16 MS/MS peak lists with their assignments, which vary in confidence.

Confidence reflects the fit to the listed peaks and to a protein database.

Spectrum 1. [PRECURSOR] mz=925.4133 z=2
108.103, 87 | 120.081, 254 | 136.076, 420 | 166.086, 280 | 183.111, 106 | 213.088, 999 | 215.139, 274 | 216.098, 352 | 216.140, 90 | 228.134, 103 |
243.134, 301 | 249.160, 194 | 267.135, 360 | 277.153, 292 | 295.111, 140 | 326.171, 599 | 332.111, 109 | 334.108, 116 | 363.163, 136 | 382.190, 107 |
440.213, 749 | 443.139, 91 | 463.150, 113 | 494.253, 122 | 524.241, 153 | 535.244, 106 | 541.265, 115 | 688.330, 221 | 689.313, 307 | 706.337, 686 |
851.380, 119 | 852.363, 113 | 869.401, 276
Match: MYIWSHYYTSDVER [60%]; other [40%]
Fragment annotation: 136.076: imm. Y | 295.111: b2 | 688.330: y6-H2O | 689.313: y6-NH3 | 706.337: y6 | 851.380: y7-H2O | 852.363: y7-NH3 | 869.401: y7

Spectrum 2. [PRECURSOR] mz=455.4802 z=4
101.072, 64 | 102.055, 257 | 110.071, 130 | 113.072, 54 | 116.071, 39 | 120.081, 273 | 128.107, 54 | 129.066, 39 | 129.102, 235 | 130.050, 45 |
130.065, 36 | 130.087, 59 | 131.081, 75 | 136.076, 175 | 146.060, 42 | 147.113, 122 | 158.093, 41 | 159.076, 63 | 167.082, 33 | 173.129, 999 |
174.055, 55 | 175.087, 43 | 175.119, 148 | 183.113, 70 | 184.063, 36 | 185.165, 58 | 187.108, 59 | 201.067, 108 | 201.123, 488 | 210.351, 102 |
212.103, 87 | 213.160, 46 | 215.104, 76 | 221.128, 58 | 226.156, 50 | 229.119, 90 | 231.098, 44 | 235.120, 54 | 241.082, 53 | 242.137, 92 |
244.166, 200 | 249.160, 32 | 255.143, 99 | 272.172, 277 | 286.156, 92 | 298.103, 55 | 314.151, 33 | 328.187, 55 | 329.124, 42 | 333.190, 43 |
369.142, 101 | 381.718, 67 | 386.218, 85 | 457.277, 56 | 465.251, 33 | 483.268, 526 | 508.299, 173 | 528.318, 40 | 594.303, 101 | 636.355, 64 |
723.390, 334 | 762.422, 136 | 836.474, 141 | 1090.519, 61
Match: EEGAVVHELSGVEPNPR [90%]
Intensity explained: 28% | Bond coverage: 4 of 16 | Species: Bacillus subtilis
Fragment annotation: 102.055: a1 | 110.071: imm. H | 158.093: y1-NH3 | 175.119: y1 | 231.098: a2 | 241.082: b2-H2O | 242.137: y4++ | 255.143: y2-NH3 | 272.172: y2 | 298.103: b3-H2O | 369.142: b4-H2O | 386.218: y3 | 483.268: y4 | 594.303: y5-H2O | 1090.519: b11-H2O

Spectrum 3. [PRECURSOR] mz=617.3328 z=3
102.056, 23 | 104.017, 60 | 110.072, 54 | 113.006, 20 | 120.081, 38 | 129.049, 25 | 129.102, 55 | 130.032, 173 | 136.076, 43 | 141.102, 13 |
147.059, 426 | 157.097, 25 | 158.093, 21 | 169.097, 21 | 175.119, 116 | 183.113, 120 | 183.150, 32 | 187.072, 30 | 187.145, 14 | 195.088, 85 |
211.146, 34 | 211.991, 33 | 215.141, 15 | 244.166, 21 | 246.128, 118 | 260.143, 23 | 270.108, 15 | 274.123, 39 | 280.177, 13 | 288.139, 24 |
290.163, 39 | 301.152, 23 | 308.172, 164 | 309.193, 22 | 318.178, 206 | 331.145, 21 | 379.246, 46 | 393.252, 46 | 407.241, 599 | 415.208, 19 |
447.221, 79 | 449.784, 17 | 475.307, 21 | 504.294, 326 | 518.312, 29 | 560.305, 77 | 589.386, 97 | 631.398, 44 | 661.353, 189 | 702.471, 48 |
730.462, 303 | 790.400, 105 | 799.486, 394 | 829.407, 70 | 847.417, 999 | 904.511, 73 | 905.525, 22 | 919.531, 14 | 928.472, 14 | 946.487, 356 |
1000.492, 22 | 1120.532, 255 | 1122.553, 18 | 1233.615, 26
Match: NVELPM[Oxidation]IYSGIGKKER [60%]; other [40%]
Fragment annotation: 102.056: imm. E | 136.076: imm. Y | 158.093: y1-NH3 | 175.119: y1 | 309.193: y5++ | 730.462: y6 | 1120.532: b10 | 1233.615: b11

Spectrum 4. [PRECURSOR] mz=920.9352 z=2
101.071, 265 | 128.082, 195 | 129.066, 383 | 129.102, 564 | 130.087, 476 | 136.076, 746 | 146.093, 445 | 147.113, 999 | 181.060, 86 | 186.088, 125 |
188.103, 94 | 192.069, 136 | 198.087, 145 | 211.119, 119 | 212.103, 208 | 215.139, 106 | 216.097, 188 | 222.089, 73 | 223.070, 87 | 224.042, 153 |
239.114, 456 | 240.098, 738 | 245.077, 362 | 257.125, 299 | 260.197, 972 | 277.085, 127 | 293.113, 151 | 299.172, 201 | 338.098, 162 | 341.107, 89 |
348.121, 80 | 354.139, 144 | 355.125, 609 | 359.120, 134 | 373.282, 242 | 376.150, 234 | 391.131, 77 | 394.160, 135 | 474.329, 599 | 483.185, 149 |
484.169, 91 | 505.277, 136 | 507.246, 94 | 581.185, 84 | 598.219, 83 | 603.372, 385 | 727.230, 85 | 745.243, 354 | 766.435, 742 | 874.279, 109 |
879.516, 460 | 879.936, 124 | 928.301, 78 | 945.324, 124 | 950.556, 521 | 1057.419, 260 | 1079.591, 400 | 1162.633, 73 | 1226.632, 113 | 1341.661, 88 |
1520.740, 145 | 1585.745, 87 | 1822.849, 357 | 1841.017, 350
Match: QQDENM[Oxidation]EALYETIIK [99%]
Intensity explained: 74% | Bond coverage: 11 of 14 | Species: Bacillus subtilis
Fragment annotation: 101.071: a1 | 129.102: y1-H2O | 130.087: y1-NH3 | 136.076: imm. Y | 147.113: y1 | 215.139: TI internal | 239.114: b2-H2O | 240.098: b2-NH3 | 245.077: DE internal | 257.125: b2 | 260.197: y2 | 277.085: M[Oxidation]E internal | 293.113: YE internal | 341.107: DEN-H2O internal | 348.121: M[Oxidation]EA internal | 354.139: b3-H2O | 355.125: b3-NH3 | 359.120: DEN internal | 373.282: y3 | 376.150: YET-H2O internal | 391.131: ENM[Oxidation] internal | 394.160: YET internal | 474.329: y4 | 483.185: b4-H2O | 484.169: b4-NH3 | 507.246: LYET internal | 603.372: y5 | 745.243: b6-NH3 | 766.435: y6 | 879.516: y7 | 945.324: b8-NH3 | 950.556: y8 | 1057.419: b9-H2O | 1079.591: y9 | 1162.633: y10-CH4SO | 1226.632: y10 | 1520.740: y13-CH4SO

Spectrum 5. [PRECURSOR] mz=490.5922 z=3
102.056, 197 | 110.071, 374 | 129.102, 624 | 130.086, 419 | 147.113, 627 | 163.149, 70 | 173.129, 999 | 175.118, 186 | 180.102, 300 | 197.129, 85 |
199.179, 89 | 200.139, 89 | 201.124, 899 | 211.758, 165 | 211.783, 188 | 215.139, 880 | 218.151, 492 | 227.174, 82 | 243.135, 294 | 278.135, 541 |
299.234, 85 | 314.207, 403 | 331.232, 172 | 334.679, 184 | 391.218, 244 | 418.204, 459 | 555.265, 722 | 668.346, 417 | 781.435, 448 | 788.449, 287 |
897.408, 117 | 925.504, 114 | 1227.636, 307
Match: IESSQHSQEILAK [99%]
Intensity explained: 56% | Bond coverage: 7 of 12 | Species: Bacillus subtilis
Fragment annotation: 102.056: imm. E | 110.071: imm. H | 129.102: y1-H2O | 130.086: y1-NH3 | 147.113: y1 | 199.179: IL-CO internal | 200.139: y2-H2O | 201.124: y2-NH3 | 215.139: a2 | 218.151: y2 | 227.174: IL internal | 243.135: b2 | 314.207: y3-NH3 | 331.232: y3 | 788.449: y7 | 897.408: b8 | 925.504: y8 | 1227.636: y11

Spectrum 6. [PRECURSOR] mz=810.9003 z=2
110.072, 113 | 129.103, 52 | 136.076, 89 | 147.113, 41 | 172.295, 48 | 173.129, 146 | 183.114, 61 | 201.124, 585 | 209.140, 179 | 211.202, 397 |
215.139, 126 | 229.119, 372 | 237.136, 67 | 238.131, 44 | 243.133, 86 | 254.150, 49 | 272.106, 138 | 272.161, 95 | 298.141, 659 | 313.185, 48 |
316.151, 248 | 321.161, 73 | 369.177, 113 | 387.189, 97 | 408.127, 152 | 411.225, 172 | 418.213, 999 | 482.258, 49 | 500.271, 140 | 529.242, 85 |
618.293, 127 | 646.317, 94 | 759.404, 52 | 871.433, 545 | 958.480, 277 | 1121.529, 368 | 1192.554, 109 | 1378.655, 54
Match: DLSLAYSPGVAEPC[+71.0371]K [90%]
Species: Bacillus subtilis
Fragment annotation: 129.103: y1-H2O | 136.076: imm. Y | 147.113: y1 | 201.124: a2 | 229.119: b2 | 254.150: PGV internal | 272.106: PC[+71.0371] internal | 272.161: SLA internal | 298.141: b3-H2O | 316.151: b3 | 321.161: y2 | 411.225: b4-H2O | 418.213: y3 | 482.258: b5-H2O | 500.271: b5 | 529.242: y4-H2O | 618.293: y5 | 871.433: y8 | 1121.529: y10

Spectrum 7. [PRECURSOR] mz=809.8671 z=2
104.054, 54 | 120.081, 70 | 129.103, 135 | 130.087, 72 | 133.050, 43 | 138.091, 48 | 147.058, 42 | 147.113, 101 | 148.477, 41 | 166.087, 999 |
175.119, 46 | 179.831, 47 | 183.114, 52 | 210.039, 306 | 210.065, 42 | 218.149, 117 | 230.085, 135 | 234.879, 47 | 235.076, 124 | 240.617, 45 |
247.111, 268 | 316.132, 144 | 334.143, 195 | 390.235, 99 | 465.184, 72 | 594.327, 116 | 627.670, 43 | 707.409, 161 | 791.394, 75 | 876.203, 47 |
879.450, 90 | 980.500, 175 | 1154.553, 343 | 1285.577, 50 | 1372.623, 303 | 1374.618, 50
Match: VM[+15.9949]SMC[+71.0371]TGDLGFTAAK [90%]
Species: Bacillus subtilis
Fragment annotation: 104.054: imm. M | 120.081: imm. F | 129.103: y1-H2O | 130.087: y1-NH3 | 147.113: y1 | 183.114: b2-CH4SO | 218.149: y2 | 235.076: M[+15.9949]S internal | 247.111: b2 | 316.132: b3-H2O | 334.143: b3 | 390.235: y4 | 465.184: b4 | 594.327: y6 | 707.409: y7 | 879.450: y9 | 980.500: y10 | 1154.553: y11 | 1372.623: y13

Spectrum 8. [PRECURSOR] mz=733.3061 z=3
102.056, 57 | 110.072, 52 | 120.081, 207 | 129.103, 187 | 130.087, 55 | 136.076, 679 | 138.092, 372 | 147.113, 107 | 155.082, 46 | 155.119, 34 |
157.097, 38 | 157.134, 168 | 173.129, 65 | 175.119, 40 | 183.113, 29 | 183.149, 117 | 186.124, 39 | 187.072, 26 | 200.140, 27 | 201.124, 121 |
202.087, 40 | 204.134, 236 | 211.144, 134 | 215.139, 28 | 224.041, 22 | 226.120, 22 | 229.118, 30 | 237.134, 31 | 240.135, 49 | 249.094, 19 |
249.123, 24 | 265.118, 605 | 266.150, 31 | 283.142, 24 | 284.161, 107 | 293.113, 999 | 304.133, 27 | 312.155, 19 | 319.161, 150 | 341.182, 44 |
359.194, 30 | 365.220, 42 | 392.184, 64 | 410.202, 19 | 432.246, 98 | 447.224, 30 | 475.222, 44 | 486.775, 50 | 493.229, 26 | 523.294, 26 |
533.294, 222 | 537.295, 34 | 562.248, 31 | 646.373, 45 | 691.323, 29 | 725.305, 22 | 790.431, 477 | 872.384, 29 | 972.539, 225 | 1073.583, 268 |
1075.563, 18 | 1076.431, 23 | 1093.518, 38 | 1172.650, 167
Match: GVM[Oxidation]TSEAPGFEGM[Oxidation]FYDDANK [90%]
Intensity explained: 22% | Bond coverage: 8 of 19 | Species: Bacillus subtilis
Fragment annotation: 102.056: imm. E | 120.081: imm. F | 129.103: a2 | 130.087: y1-NH3 | 136.076: imm. Y | 147.113: y1 | 157.097: b2 | 226.120: APG internal | 240.135: b3-CH4SO | 304.133: b3 | 341.182: b4-CH4SO | 447.224: y4 | 562.248: y5 | 725.305: y6 | 872.384: y7 | 1076.431: y9

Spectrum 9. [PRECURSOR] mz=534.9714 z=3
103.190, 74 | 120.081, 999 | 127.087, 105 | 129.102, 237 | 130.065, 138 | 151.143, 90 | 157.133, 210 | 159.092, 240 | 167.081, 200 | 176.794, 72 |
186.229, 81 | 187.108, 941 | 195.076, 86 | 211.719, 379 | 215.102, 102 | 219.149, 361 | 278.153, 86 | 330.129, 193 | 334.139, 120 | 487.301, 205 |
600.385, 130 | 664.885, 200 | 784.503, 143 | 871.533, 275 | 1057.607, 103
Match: VFGEIWSALLSRPK [90%]
Intensity explained: 49% | Bond coverage: 5 of 13 | Species: Bacillus subtilis
Fragment annotation: 120.081: imm. F | 129.102: y1-H2O | 159.092: imm. W | 219.149: a2 | 334.139: FGE internal | 487.301: y4 | 600.385: y5 | 784.503: y7 | 871.533: y8 | 1057.607: y9

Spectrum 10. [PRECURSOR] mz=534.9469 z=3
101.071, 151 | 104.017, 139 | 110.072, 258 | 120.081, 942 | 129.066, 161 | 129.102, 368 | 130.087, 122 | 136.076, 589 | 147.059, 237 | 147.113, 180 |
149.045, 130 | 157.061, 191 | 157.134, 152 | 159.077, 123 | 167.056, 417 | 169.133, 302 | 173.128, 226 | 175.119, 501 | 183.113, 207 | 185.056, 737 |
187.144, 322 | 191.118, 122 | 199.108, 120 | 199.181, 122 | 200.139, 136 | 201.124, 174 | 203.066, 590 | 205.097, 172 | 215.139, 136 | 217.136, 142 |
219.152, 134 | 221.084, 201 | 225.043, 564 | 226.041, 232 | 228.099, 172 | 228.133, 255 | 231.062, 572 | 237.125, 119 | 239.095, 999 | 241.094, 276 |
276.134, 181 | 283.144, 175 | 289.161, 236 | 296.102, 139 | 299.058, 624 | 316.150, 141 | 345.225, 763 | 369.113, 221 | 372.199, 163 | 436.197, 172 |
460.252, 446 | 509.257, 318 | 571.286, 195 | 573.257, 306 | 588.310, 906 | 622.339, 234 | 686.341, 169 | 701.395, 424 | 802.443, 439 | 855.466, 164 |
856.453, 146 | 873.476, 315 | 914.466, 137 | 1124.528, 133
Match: LNAGC[+71.0371]SLATLQDGLR [90%]
Species: Bacillus subtilis
Fragment annotation: 101.071: imm. Q | 175.119: y1 | 200.139: a2 | 228.133: b2 | 345.225: y3 | 460.252: y4 | 571.286: y5-NH3 | 588.310: y5 | 701.395: y6 | 802.443: y7 | 855.466: y8-H2O | 856.453: y8-NH3 | 873.476: y8

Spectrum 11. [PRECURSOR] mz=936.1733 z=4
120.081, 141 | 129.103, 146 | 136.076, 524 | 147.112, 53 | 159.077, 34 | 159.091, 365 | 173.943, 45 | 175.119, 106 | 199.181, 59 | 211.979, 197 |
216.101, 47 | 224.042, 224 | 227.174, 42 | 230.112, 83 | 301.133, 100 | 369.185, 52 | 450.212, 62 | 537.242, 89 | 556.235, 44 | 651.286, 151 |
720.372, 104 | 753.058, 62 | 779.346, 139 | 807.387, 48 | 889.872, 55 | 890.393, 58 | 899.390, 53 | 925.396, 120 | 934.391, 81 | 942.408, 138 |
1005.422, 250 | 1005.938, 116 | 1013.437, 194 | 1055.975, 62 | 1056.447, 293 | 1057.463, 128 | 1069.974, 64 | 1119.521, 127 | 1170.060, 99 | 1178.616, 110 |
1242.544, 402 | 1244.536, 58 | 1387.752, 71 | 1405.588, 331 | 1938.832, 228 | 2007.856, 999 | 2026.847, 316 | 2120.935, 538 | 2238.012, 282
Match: MYFLTAHHC[+71.0371]GM[+15.9949]GTASTAASIVVYWNYQNSTC[+71.0371]R [60%]; M[+15.9949]YFLTAHHC[+71.0371]GMGTASTAASIVVYWNYQNSTC[+71.0371]R [30%]
The fragments leave the site open.
Species: Achromobacter lyticus
Fragment annotation, assuming the first: 120.081: imm. F | 136.076: imm. Y | 159.077: GT internal | 159.091: imm. W | 175.119: y1 | 230.112: GTA internal | 450.212: y3 | 537.242: y4 | 651.286: y5 | 779.346: y6 | 889.872: b16-H2O++ | 925.396: y7-NH3 | 934.391: b17++ | 942.408: y7 | 1013.437: b19++ | 1056.447: y8 | 1069.974: b20++ | 1119.521: b21++ | 1242.544: y9 | 1405.588: y10 | 1938.832: b18 | 2007.856: b19-H2O | 2120.935: b20-H2O | 2238.012: b21

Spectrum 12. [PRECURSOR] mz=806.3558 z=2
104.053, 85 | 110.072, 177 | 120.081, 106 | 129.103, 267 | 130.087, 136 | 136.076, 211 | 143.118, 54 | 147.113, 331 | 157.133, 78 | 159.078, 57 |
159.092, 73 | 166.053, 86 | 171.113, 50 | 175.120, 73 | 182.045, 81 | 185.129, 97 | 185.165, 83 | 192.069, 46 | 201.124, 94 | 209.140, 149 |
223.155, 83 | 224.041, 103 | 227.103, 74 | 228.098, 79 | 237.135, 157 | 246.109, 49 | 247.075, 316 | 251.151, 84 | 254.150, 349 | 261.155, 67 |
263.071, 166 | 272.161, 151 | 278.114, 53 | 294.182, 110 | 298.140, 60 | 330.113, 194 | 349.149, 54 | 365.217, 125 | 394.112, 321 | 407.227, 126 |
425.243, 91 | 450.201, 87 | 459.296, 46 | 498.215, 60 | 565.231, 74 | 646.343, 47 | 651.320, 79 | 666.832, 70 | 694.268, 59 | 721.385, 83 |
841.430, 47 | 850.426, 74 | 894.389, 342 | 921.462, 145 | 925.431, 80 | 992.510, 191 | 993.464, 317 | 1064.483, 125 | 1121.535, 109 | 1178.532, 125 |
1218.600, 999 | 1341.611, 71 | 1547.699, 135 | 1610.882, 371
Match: MDM[Oxidation]PEAAENLEAFK [65%]; M[Oxidation]DMPEAAENLEAFK [35%]
The fragments leave the site open.
Species: Bacillus subtilis
Fragment annotation, assuming the first: 104.053: imm. M | 120.081: imm. F | 129.103: y1-H2O | 130.087: y1-NH3 | 147.113: y1 | 247.075: b2 | 294.182: y2 | 298.140: PEA internal | 330.113: b3-CH4SO | 365.217: y3 | 394.112: b3 | 721.385: y6 | 850.426: y7 | 921.462: y8 | 992.510: y9 | 1121.535: y10 | 1218.600: y11

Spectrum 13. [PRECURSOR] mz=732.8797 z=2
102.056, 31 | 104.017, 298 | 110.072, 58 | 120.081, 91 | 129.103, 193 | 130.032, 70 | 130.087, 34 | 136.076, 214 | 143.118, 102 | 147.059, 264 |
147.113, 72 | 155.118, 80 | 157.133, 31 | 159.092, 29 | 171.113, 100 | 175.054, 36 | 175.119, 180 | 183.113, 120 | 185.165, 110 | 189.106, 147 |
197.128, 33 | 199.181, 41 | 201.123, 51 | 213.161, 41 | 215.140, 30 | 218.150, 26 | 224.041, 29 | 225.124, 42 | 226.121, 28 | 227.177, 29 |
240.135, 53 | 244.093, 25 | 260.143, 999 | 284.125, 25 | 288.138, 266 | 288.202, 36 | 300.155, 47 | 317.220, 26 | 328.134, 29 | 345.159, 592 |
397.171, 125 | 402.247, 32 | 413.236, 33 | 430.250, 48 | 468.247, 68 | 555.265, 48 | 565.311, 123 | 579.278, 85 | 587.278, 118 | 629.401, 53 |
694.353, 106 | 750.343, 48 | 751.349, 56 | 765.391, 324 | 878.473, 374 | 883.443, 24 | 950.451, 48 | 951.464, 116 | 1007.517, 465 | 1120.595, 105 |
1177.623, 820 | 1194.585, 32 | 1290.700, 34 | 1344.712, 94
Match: C[+71.0371]LGLELAEYNIR [90%]
Species: Bacillus subtilis
Fragment annotation: 102.056: imm. E | 136.076: imm. Y | 143.118: LG-CO internal | 147.059: a1 | 171.113: LG internal | 175.119: y1 | 260.143: a2 | 288.138: b2 | 288.202: y2 | 300.155: GLE internal | 345.159: b3 | 402.247: y3 | 565.311: y4 | 694.353: y5 | 765.391: y6 | 878.473: y7 | 1007.517: y8 | 1120.595: y9 | 1177.623: y10 | 1290.700: y11

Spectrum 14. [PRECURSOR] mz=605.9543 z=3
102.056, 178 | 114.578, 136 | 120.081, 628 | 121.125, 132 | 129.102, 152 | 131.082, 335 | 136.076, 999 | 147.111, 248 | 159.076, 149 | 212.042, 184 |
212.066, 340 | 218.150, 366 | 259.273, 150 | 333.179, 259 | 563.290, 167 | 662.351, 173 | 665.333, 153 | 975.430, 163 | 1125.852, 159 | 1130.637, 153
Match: SAFGELEQYEVMVDAK [90%]
Intensity explained: 70% | Bond coverage: 6 of 15 | Species: Bacillus subtilis
Fragment annotation: 102.056: imm. E | 120.081: imm. F | 129.102: y1-H2O | 131.082: a2 | 136.076: imm. Y | 147.111: y1 | 159.076: b2 | 218.150: y2 | 333.179: y3 | 563.290: y5 | 662.351: y6

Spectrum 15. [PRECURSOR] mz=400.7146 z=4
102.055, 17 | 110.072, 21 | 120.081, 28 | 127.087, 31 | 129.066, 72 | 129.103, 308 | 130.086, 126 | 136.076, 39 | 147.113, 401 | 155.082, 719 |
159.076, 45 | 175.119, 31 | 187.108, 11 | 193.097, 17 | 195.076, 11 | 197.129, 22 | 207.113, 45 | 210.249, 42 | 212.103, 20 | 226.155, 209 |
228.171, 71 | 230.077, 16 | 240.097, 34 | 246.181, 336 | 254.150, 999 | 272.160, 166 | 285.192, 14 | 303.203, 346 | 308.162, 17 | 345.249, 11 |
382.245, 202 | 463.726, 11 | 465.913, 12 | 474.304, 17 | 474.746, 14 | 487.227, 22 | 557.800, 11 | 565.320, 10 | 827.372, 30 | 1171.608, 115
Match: KKEQALSYYQDVK [90%]
Intensity explained: 53% | Bond coverage: 3 of 12 | Species: Bacillus subtilis
Fragment annotation: 102.055: imm. E | 129.103: b2++ | 130.086: y1-NH3 | 136.076: imm. Y | 147.113: y1 | 228.171: y2-H2O | 246.181: y2 | 254.150: ALS-H2O internal | 272.160: ALS internal

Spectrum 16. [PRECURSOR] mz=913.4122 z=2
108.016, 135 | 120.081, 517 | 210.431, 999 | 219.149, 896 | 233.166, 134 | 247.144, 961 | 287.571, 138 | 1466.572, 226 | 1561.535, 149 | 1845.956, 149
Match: VFIDSDDGVDIEEC[+71.0371]AK [60%]; other [40%]
Fragment annotation: 120.081: imm. F | 219.149: a2 | 247.144: b2 | 1466.572: y13

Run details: Species of origin: Bacillus subtilis subsp. subtilis str. 168. The proteins were cleaved with trypsin. Mass spectrometer: Q Exactive.